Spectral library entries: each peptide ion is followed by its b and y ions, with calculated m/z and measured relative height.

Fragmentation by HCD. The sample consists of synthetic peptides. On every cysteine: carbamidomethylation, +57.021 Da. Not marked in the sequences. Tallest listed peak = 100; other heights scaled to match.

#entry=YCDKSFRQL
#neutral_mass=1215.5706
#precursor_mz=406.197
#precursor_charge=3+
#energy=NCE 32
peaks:
132.102  10 (y1)
260.160  3 (y2)
324.101  4 (b2)
389.732  13 (y6(2+))
416.262  17 (y3)
439.128  2 (b3)
447.246  7 (y7(2+))
479.216  2 (b7(2+))
527.261  43 (y8(2+))
563.330  35 (y4)
650.362  100 (y5)
778.457  26 (y6)
893.484  10 (y7)

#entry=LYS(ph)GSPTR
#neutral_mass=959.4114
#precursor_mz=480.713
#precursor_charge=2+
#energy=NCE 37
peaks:
175.119  50 (y1)
259.140  6 (y5(2+))
276.167  16 (y2)
277.155  17 (b2)
373.219  74 (y3)
424.171  2 (y7(2+))
460.251  28 (y4)
517.273  100 (y5)
684.271  27 (y6)

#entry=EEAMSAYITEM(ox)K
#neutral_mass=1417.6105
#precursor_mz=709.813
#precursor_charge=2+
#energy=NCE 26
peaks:
147.113  5 (y1)
259.092  32 (b2)
294.148  15 (y2)
330.130  44 (b3)
423.191  11 (y3)
461.170  6 (b4)
479.731  2 (y8(2+))
524.238  48 (y4)
545.251  5 (y9(2+))
548.202  2 (b5)
580.770  2 (y10(2+))
619.239  3 (b6)
637.323  34 (y5)
645.291  2 (y11(2+))
782.303  3 (b7)
800.386  53 (y6)
871.423  45 (y7)
958.455  100 (y8)
1089.495  32 (y9)
1160.533  38 (y10)
1289.575  2 (y11)

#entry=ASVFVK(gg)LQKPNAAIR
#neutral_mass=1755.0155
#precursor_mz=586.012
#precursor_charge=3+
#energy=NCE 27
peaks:
159.076  7 (b2)
175.119  2 (y1)
258.145  5 (b3)
321.190  6 (y6(2+))
385.238  9 (y7(2+))
405.213  6 (b4)
430.277  1 (y4)
449.267  3 (y8(2+))
504.282  2 (b5)
505.809  12 (y9(2+))
544.320  2 (y5)
558.332  1 (b9(2+))
626.878  52 (y10(2+))
641.373  34 (y6)
676.412  50 (y11(2+))
746.420  3 (b6)
749.946  100 (y12(2+))
769.468  4 (y7)
799.480  27 (y13(2+))
842.996  8 (y14(2+))
859.504  3 (b7)
897.526  4 (y8)
987.562  3 (b8)
1010.611  3 (y9)

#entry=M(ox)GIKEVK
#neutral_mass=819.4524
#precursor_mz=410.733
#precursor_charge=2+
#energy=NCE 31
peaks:
147.113  100 (y1)
205.064  17 (b2)
246.181  99 (y2)
288.147  6 (b5(2+))
308.705  7 (y5(2+))
318.148  39 (b3)
337.216  7 (y6(2+))
375.224  20 (y3)
446.243  10 (b4)
503.319  46 (y4)
575.286  44 (b5)
616.403  12 (y5)
673.424  27 (y6)
674.354  13 (b6)

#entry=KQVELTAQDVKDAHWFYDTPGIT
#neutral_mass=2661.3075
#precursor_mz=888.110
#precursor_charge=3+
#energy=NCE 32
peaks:
120.066  20 (y1)
233.150  17 (y2)
257.161  12 (b2)
290.171  5 (y3)
356.229  20 (b3)
387.224  100 (y4)
485.272  12 (b4)
488.271  8 (y5)
507.267  4 (b9(2+))
598.356  19 (b5)
678.362  8 (b12(2+))
699.404  13 (b6)
770.441  12 (b7)
782.410  28 (b14(2+))
875.450  19 (b15(2+))
898.499  6 (b8)
948.984  25 (b16(2+))
1013.526  20 (b9)
1030.515  10 (b17(2+))
1088.029  33 (b18(2+))
1112.595  7 (b10)
1138.553  27 (b19(2+))
1215.590  17 (b21(2+))

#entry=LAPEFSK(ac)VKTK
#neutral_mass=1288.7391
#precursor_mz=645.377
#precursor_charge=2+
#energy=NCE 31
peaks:
147.113  2 (y1)
185.128  4 (b2)
248.160  5 (y2)
376.255  3 (y3)
440.269  2 (y7(2+))
475.324  2 (y4)
504.790  2 (y8(2+))
553.316  100 (y9(2+))
588.835  9 (y10(2+))
732.461  8 (y6)
879.530  19 (y7)
1008.572  8 (y8)
1105.625  13 (y9)

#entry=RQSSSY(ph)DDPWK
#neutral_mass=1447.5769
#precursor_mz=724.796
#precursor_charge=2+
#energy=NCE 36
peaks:
147.113  20 (y1)
285.167  9 (b2)
333.192  24 (y2)
372.199  5 (b3)
430.245  54 (y3)
459.231  5 (b4)
545.272  4 (y4)
546.263  4 (b5)
789.293  2 (b6)
904.320  26 (b7)
1019.347  100 (b8)
1116.399  5 (b9)
1302.479  2 (b10)

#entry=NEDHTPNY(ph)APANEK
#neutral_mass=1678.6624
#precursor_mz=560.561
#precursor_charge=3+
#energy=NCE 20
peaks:
147.113  1 (y1)
244.093  8 (b2)
279.648  28 (y5(2+))
315.166  7 (y6(2+))
390.198  1 (y3)
404.665  5 (b7(2+))
461.235  4 (y4)
496.179  1 (b4)
526.180  68 (b8(2+))
542.229  10 (y9(2+))
558.288  100 (y5)
561.698  35 (b9(2+))
592.753  1 (y10(2+))
597.226  2 (b5)
629.325  18 (y6)
661.282  2 (y11(2+))
718.796  34 (y12(2+))
783.317  7 (y13(2+))
808.322  2 (b7)
872.355  6 (y7)
1051.352  2 (b8)
1122.389  7 (b9)